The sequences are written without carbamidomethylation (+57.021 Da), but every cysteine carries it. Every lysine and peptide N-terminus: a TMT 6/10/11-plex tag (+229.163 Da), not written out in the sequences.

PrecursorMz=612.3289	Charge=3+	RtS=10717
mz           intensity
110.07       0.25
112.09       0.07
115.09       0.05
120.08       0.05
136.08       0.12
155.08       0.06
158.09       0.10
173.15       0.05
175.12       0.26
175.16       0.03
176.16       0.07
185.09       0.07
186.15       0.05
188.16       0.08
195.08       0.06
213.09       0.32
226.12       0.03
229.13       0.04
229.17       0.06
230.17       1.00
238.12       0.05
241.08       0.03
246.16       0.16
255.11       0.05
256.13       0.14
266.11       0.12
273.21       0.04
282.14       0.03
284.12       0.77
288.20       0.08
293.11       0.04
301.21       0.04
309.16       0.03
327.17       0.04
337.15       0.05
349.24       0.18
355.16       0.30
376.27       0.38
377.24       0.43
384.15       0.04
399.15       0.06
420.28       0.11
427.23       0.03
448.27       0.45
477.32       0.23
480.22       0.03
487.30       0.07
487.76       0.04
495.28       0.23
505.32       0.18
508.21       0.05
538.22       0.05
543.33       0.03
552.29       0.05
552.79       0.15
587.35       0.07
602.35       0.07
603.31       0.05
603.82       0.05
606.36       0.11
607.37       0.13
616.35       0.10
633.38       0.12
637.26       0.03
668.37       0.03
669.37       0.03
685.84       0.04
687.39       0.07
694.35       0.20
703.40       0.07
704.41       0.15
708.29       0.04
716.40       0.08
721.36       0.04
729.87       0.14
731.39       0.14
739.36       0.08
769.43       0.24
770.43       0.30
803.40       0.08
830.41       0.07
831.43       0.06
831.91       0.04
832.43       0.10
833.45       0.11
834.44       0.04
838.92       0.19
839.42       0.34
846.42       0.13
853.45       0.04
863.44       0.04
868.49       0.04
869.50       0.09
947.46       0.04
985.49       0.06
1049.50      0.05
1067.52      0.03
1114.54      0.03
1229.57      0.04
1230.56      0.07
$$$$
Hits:
1) FAPGEDREAQEK	0.99
Calculated monoisotopic mass: 1833.9627 Da; Share of listed intensity explained: 52%; Backbone bonds with an ion: 10 of 11; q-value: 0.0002; Protein: Elongation factor 3 (CHLRE_04g222700v5, A8ISZ1); Residues: 781-792; Organism: Chlamydomonas reinhardtii; Observed mass: 1833.965 Da; Residues the ladder does not order: P3-G4
Interpreted peaks:
- whole tag, 230.17
- internal PGE, 284.12
- b2, 448.27
- b1, 377.24
- y1, 376.27
- internal APGE, 355.16
- y6^2, 495.28
- y10^2, 694.35
- y2, 505.32
- a1, 349.24
- y7^2, 552.79
- y4, 704.41
- y11^2, 729.87
- b5, 731.39
- b6, 846.42
- y3, 633.38
- internal PGE-H2O, 266.11
- a2, 420.28
- y5, 833.45
- y3-NH3, 616.35
- y2-H2O, 487.30
- imm. R-NH3, 112.09
- a5, 703.40
- y4-NH3, 687.39
- b4, 602.35
- internal PGED, 399.15
- b7-NH3, 985.49
- imm. F, 120.08
- y10-NH3^2, 685.84
- internal APG, 226.12
- b8-NH3, 1114.54

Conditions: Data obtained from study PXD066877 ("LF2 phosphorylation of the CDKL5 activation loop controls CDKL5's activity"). Biological source: Chlamydomonas reinhardtii. Recorded for this sample: method: TMT 6-plex, Q Exactive Plus. The digesting enzyme was trypsin. MS2 fragmentation method: HCD.